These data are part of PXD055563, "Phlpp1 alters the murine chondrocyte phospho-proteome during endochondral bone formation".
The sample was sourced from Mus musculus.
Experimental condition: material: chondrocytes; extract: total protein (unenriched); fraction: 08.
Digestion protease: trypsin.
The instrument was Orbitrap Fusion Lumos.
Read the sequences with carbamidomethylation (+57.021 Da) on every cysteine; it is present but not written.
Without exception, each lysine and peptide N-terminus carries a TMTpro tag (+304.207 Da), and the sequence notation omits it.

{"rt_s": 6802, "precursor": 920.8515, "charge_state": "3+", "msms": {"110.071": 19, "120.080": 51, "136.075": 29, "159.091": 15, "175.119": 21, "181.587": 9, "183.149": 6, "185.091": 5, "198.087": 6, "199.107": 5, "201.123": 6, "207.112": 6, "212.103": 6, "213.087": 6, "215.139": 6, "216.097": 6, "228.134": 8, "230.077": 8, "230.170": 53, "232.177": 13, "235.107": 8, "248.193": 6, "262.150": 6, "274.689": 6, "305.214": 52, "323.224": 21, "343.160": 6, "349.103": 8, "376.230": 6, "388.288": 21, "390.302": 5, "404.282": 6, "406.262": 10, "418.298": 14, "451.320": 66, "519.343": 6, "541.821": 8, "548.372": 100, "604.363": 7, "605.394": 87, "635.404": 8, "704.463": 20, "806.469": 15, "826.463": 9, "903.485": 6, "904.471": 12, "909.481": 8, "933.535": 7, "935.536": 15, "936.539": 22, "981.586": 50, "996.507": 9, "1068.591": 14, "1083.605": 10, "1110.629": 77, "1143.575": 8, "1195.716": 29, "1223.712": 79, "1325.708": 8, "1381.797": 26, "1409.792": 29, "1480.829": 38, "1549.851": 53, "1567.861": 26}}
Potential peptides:
#1 KEDELWASFLNDVGPK (99%)
Modifications: only the fixed ones
Elemental formula: C108[13C]21H201N23[15N]6O36
Calculated monoisotopic mass: 2759.5316 Da
Bonds covered: 11 of 15
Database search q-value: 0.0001
Observed mass: 2759.533 Da
Stretches of unproven order: K1-D3, F9-L10, N11-D12
Annotated peaks: 120.080 [imm. F], 159.091 [imm. W], 207.112 [internal SF-CO], 228.134 [internal LN], 230.077 [internal ND], 235.107 [internal SF], 274.689 [y2^2+], 305.214 [intact tag], 343.160 [internal LND], 451.320 [y1], 548.372 [y2], 605.394 [y3], 704.463 [y4], 933.535 [y6], 981.586 [b3], 1110.629 [b4], 1195.716 [a5], 1223.712 [b5], 1381.797 [a6], 1409.792 [b6], 1480.829 [b7], 1549.851 [b8-H2O], 1567.861 [b8]